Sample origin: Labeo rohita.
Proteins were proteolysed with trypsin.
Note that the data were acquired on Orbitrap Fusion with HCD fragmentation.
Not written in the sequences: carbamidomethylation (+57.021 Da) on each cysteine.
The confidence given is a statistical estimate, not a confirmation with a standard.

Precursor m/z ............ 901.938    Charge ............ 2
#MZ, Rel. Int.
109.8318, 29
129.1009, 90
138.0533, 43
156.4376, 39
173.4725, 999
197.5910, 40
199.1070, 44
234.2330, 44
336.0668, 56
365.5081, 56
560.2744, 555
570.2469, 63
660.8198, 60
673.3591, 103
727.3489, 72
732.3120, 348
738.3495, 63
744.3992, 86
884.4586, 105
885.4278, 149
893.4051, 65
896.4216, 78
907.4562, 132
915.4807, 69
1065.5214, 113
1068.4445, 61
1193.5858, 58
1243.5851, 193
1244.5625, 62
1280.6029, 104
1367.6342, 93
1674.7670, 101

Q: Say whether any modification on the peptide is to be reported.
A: No reportable modification.

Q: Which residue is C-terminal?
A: Arginine, written R.

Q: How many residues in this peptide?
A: 18 residues.

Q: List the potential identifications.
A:
1. KSGYSSQSAYALPGGSSR	99%

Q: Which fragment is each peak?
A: 199.1070 = b2-NH3 | 560.2744 = y6 | 673.3591 = y7 | 738.3495 = b7 | 744.3992 = y8 | 893.4051 = prec-NH3++ | 896.4216 = b9 | 907.4562 = y9 | 1065.5214 = y11 | 1193.5858 = y12 | 1243.5851 = b12 | 1280.6029 = y13 | 1367.6342 = y14 | 1674.7670 = y17

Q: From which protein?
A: Keratin, type II cytoskeletal 8 (H4Q32_012268, A0ABQ8MPB2), residues 16 to 33.

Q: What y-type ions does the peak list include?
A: y6, y7, y8, y9, y11, y12, y13, y14 and y17.

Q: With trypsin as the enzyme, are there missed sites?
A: 1, C-terminal to K1.